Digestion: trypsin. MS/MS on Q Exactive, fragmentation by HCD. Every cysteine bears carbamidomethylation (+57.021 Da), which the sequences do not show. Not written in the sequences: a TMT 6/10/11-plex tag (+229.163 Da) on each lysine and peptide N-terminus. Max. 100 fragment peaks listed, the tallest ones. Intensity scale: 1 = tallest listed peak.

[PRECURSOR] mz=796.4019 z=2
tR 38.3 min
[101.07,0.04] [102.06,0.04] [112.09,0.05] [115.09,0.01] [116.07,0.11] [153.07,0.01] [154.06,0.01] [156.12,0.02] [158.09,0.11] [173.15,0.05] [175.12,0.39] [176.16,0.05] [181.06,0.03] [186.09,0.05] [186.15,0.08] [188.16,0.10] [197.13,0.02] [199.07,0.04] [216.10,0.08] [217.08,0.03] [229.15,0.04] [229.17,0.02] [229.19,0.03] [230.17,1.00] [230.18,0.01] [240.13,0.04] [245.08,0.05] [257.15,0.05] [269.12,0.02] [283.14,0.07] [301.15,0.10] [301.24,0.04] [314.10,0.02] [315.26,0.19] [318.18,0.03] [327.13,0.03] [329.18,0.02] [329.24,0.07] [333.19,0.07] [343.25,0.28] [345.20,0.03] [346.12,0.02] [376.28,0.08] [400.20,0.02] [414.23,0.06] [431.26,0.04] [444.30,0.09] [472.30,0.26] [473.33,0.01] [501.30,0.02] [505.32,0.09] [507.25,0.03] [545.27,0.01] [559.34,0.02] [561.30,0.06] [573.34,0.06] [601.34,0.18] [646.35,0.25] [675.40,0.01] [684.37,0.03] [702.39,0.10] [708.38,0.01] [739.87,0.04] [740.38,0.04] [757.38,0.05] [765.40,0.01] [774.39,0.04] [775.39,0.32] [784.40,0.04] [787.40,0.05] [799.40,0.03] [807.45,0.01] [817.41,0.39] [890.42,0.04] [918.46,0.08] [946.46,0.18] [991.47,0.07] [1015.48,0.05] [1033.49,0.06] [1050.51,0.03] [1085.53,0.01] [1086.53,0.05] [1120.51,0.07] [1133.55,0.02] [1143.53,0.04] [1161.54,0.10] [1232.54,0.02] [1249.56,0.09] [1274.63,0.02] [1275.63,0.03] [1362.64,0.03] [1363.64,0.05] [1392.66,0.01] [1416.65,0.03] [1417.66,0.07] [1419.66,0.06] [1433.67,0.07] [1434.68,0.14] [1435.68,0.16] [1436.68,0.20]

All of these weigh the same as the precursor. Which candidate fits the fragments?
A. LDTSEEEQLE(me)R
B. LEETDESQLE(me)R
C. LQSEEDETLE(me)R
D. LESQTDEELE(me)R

Result: B, LEETDESQLE(me)R. Matching b and y ions: 13 for A, 18 for B, 8 for C and 11 for D.

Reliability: 0.90
Fragment matches: 101.07: immonium Q, 102.06: immonium E, 112.09: immonium R-NH3, 158.09: y1-NH3, 175.12: y1, 199.07: internal TD-H2O, 216.10: internal SQ, 217.08: internal TD, 229.15: internal LE(me)-CO, 230.17: whole tag, 245.08: internal DE, 257.15: internal LE(me), 301.15: y2-NH3, 315.26: a1, 318.18: y2, 329.18: internal SQL, 343.25: b1, 346.12: internal ETD, 414.23: y3-NH3, 431.26: y3, 444.30: a2, 472.30: b2, 573.34: a3, 601.34: b3, 646.35: y5, 684.37: b4-H2O, 702.39: b4, 757.38: y6-H2O, 775.39: y6, 787.40: parent-H2O++, 799.40: b5-H2O, 817.41: b5, 890.42: y7, 918.46: a6, 946.46: b6, 991.47: y8, 1015.48: b7-H2O, 1033.49: b7, 1120.51: y9, 1133.55: a8, 1143.53: b8-H2O, 1161.54: b8, 1249.56: y10, 1274.63: b9